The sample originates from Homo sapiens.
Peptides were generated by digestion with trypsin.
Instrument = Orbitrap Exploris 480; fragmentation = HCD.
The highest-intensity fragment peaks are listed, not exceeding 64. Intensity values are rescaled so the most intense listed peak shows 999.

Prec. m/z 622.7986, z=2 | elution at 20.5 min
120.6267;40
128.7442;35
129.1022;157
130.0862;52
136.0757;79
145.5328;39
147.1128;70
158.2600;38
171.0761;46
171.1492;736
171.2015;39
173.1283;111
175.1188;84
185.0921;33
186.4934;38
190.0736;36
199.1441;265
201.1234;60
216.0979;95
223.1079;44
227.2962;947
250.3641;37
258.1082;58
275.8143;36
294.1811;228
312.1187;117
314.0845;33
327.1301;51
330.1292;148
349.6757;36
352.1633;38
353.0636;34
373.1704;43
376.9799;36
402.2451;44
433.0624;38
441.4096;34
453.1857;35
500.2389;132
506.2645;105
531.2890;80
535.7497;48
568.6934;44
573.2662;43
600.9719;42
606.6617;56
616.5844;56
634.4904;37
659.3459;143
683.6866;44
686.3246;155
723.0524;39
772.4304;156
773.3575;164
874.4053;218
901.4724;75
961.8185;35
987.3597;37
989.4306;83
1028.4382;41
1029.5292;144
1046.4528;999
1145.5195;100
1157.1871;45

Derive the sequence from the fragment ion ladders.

Precursor: m/z 622.7986; charge: 2+; neutral mass: 1243.583 Da.

From a start of water plus a proton (19.018), the y ions read from the C-terminal end:
y1 175.1188: +156.1010 = R
y? 686.3246: +511.2058 = a stretch of undetermined residues
y? 773.3575: +87.0329 = S
y? 874.4053: +101.0478 = T
y? 989.4306: +115.0253 = D
y? 1046.4528: +57.0222 = G
y? 1145.5195: +99.0667 = V
Last y ion to whole peptide (MH+): 99.07 = V

Combined: VVGDTS{511.2058}R. These steps give only the mass of each gap.

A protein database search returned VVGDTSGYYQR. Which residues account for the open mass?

The gap of 511.2058 is GYYQ, calculated 511.207.
The whole peptide comes to 1243.583 Da, against 1243.583 measured.

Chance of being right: 0.99
Ions assigned:
- 136.0757: imm(Y)
- 171.1492: a2
- 175.1188: y1
- 199.1441: b2
- 373.1704: int VGDT
- 573.2662: y10++
- 686.3246: y5
- 773.3575: y6
- 874.4053: y7
- 989.4306: y8
- 1028.4382: y9-H2O
- 1046.4528: y9
- 1145.5195: y10